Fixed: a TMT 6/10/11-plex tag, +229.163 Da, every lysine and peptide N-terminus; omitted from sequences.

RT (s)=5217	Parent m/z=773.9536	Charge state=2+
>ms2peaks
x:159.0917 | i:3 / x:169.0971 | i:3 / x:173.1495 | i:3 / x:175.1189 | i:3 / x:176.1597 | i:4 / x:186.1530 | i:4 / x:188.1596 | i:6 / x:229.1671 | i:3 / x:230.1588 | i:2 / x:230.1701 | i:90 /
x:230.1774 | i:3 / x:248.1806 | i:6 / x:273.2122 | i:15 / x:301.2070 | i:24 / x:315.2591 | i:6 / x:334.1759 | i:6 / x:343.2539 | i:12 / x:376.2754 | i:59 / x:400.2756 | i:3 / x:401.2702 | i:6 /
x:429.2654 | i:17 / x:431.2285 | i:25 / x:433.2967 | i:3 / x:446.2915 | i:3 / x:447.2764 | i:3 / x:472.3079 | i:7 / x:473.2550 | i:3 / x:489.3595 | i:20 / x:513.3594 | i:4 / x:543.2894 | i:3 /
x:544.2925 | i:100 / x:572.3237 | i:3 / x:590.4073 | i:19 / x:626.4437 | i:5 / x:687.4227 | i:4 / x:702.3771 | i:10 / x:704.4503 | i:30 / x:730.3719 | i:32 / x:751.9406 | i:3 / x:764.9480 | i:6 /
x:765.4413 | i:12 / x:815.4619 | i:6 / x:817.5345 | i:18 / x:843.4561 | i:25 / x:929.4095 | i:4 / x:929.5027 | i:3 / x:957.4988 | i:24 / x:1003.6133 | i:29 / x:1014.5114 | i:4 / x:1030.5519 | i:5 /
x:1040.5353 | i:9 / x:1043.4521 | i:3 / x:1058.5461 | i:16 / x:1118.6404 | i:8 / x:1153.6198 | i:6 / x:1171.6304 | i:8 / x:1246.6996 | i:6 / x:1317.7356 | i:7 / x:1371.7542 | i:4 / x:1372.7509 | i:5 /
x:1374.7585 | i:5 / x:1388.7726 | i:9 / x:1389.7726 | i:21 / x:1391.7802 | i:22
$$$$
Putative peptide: AQDWLNTIK (confidence 0.99)
Modifications: only the fixed ones; Monoisotopic mass: 1545.8921 Da; Error: +0.4 ppm; Matched intensity: 74%; Bonds covered: 8 of 8; From protein: Muscle-specific protein 300 kDa (Msp300, M9MRD1); Taxon: Drosophila melanogaster; Neutral mass: 1545.893 Da; Order not shown by the fragments: none
Peak identities:
ion	m/z
Imm-W	159.0917
cleaved tag	230.1701
a1+	273.2122
b1+	301.2070
y1+	376.2754
a2+	401.2702
b2+	429.2654
y2+	489.3595
b3+	544.2925
y3+	590.4073
y4-NH3+	687.4227
a4+	702.3771
y4+	704.4503
b4+	730.3719
prec-H2O++	764.9480
prec-NH3++	765.4413
a5+	815.4619
y5+	817.5345
b5+	843.4561
a6+	929.5027
b6+	957.4988
y6+	1003.6133
a7+	1030.5519
b7-H2O+	1040.5353
b7+	1058.5461
y7+	1118.6404
b8-H2O+	1153.6198
b8+	1171.6304
y8+	1246.6996

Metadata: Source organism: Drosophila melanogaster. The sample: run type: fraction series; strain: w1118; material: thorax (skeletal muscle), male; mixed conditions: age 1 week and 8 weeks; fraction: 2. Proteins were cut into peptides with trypsin. Acquisition: HCD on Orbitrap Fusion.